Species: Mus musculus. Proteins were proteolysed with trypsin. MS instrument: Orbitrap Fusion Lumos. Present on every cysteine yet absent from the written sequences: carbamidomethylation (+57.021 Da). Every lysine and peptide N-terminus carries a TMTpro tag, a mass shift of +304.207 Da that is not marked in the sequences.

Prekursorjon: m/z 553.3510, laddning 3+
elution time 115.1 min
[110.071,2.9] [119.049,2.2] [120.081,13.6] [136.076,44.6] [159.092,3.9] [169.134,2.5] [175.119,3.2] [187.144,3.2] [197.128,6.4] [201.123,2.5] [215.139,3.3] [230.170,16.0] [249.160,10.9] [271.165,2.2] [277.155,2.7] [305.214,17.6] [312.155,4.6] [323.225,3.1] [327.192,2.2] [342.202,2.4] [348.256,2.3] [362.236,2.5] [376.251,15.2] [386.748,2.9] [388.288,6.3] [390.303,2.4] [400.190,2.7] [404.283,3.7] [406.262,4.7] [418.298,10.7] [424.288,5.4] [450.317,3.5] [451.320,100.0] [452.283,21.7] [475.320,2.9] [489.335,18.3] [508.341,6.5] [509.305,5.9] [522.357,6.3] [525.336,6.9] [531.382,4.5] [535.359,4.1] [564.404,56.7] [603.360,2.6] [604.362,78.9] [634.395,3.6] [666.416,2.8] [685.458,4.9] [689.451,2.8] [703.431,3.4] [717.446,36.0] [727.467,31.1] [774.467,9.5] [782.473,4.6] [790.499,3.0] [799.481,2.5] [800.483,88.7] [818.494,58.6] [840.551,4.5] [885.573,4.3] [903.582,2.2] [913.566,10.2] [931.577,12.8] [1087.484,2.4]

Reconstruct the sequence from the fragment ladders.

In neutral form, the 3+ precursor at m/z 553.3510 has a mass of 1657.031 Da.

From the C-terminus, the y series, with water plus one proton (19.018) as its origin:
y1 451.320: +432.302 = K(+304.21)
y2 564.404: +113.084 = L/I
y3 727.467: +163.063 = Y
y4 840.551: +113.084 = L/I
From: last y ion; to: whole peptide (MH+); difference: 817.49 = a gap, left open

The b ions, taken from the N-terminus, build up from a proton (1.007):
b1 376.251: +375.244 = A with the terminal +304.21
b2 489.335: +113.084 = L/I
b3 604.362: +115.027 = D
b4 717.446: +113.084 = L/I
b5 818.494: +101.048 = T
b6 931.577: +113.083 = L/I
MH+ - H2O - last b ion: 708.45 = a gap, left open

For the matched peptide, ALDLTLYLK, the calculated mass is 1657.031 Da. Note that the steps do not separate L from I.

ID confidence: 99%
Peak assignments:
136.076,imm(Y)
187.144,int. LT-CO
197.128,int. LT-H2O
215.139,int. LT
249.160,int. LY-CO
277.155,int. LY
305.214,intact tag
342.202,int. LDL
348.256,a1
376.251,b1
451.320,y1
489.335,b2
564.404,y2
604.362,b3
689.451,a4
717.446,b4
727.467,y3
790.499,a5
800.483,b5-H2O
818.494,b5
840.551,y4
903.582,a6
913.566,b6-H2O
931.577,b6